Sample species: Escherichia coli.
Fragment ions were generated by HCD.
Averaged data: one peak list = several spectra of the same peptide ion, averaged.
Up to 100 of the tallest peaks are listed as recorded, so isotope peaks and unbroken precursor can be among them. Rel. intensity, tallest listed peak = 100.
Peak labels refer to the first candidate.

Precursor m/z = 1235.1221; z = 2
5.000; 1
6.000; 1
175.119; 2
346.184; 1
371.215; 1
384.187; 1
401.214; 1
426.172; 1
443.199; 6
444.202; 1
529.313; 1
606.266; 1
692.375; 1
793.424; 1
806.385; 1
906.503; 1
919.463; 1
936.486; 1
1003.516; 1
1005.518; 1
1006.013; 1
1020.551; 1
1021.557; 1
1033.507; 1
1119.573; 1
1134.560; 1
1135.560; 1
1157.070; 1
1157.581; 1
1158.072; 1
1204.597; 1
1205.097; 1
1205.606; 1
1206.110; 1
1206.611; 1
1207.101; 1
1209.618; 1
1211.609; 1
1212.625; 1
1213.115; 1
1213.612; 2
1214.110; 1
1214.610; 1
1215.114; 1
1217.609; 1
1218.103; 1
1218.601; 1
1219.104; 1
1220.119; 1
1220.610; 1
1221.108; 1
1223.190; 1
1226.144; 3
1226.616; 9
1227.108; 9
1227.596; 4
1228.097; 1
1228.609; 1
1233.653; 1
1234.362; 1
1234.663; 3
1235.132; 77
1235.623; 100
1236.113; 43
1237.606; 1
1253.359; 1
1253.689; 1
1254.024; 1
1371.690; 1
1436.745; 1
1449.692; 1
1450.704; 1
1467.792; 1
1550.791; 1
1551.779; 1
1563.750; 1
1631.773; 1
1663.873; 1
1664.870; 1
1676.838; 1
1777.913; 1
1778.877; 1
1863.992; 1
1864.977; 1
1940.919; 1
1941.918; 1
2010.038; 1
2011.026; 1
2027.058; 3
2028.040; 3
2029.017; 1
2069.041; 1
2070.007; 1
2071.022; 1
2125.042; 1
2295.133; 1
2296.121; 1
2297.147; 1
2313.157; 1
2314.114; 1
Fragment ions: 175.119 (y1 +R), 401.214 (y3 +PE), 529.313 (y4 +K), 692.375 (y5 +Y), 793.424 (y6 +T), 906.503 (y7 +L), 1020.551 (y8 +N), 1436.745 (y12), 1550.791 (y13 +N), 1663.873 (y14 +L), 1863.992 (y16 +SI), 2027.058 (y17 +Y), 2313.157 (y20 +GND), 1157.070 (y20^2), 443.199 (b4), 606.266 (b5 +Y), 806.385 (b7 +SI), 919.463 (b8 +L), 1033.507 (b9 +N), 1134.560 (b10 +T), 1449.692 (b13 +VSE), 1563.750 (b14 +N), 1676.838 (b15 +L), 1777.913 (b16 +T), 1940.919 (b17 +Y), 2069.041 (b18 +K), 2295.133 (b20 +PE), 384.187 (y3-17), 1003.516 (y8-17), 2010.038 (y17-17), 1005.518 (y17-17^2), 2125.042 (y18-17), 1119.573 (y19-18^2), 426.172 (b4-17), 1226.144 (p-18^2), 1226.616 (p-17^2), 1235.132 (p^2), 444.202 (b4 iso1), 1006.013 (y17-17^2 iso1), 1021.557 (y8 iso1), 1135.560 (b10 iso1), 1157.581 (y20^2 iso1), 1158.072 (y20^2 iso2), 1227.108 (p-17^2 iso1), 1227.596 (p-17^2 iso2), 1228.097 (p-17^2 iso3), 1235.623 (p^2 iso1), 1236.113 (p^2 iso2), 1450.704 (b13 iso1), 1551.779 (y13 iso1), 1664.870 (y14 iso1), 1864.977 (y16 iso1), 1941.918 (b17 iso1), 2011.026 (y17-17 iso1), 2028.040 (y17 iso1), 2029.017 (y17 iso2), 2296.121 (b20 iso1), 2297.147 (b20 iso2)
Candidate peptides:
#1 RGNDYSILNTVSENLTYKPER, probability 0.99
Mods: none; Share of listed intensity explained: 94%; Source protein: Argininosuccinate synthase (argG, P0A6E4); Protein positions: 366-386; Residues whose order the peaks leave open: G2-D4, S6-I7, V11-E13, P19-E20